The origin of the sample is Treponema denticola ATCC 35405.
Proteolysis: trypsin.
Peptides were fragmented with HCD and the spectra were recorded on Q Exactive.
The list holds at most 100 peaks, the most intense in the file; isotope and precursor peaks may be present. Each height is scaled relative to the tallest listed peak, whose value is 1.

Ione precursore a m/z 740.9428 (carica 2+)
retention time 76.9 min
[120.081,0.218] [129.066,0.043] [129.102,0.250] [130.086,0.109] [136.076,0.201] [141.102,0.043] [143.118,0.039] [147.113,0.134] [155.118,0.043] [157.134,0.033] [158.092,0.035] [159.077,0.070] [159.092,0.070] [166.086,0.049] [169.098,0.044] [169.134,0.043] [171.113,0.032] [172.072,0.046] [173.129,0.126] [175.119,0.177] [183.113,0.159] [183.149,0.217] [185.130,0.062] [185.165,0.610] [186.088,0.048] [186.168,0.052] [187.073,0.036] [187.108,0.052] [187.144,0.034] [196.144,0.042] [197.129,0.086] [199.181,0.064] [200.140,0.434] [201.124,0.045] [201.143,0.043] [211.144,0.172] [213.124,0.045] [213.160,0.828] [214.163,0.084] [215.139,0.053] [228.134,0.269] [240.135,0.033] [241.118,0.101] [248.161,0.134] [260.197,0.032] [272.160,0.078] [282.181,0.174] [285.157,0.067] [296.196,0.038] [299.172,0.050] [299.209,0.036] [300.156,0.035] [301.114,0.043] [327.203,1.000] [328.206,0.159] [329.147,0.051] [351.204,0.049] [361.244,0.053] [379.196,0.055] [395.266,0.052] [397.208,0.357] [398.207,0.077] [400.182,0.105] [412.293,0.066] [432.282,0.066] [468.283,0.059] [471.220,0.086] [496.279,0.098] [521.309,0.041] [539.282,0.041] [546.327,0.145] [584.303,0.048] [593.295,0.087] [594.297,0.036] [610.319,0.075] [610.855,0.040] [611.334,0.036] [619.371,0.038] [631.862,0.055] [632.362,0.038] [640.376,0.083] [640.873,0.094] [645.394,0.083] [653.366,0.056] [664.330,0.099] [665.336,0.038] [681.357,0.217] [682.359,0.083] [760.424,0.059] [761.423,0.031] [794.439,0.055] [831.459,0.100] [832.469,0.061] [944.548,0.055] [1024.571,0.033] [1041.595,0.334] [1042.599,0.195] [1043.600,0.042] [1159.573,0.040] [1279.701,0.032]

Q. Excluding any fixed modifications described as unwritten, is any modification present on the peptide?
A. No.

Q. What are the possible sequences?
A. VLNIPLADVNAITK [0.99]

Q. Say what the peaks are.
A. 129.102 y1-H2O+, 130.086 y1-NH3+, 147.113 y1+, 185.165 a2+, 186.168 a2+ isotope, 213.160 b2+, 214.163 b2+ isotope, 248.161 y2+, 282.181 PLA internal, 285.157 VNA internal, 299.172 NAI internal, 299.209 a3+, 300.156 LAD internal, 327.203 b3+, 328.206 b3+ isotope, 329.147 DVN internal, 361.244 y3+, 395.266 IPLA internal, 397.208 PLAD internal, 400.182 ADVN internal, 432.282 y4+, 496.279 PLADV internal, 546.327 y5+, 610.319 PLADVN internal, 645.394 y6+, 760.424 y7+, 761.423 y7+ isotope, 831.459 y8+, 832.469 y8+ isotope, 944.548 y9+, 1024.571 y10-NH3+, 1041.595 y10+, 1042.599 y10+ isotope, 1043.600 y10+ 2nd isotope

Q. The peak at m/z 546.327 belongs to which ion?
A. At m/z 546.327: y5+, corresponding to the last 5 residues (NAITK), charge 1+.

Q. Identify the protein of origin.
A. DNA polymerase III subunit alpha (dnaE, Q73IZ1), residues 447 to 460.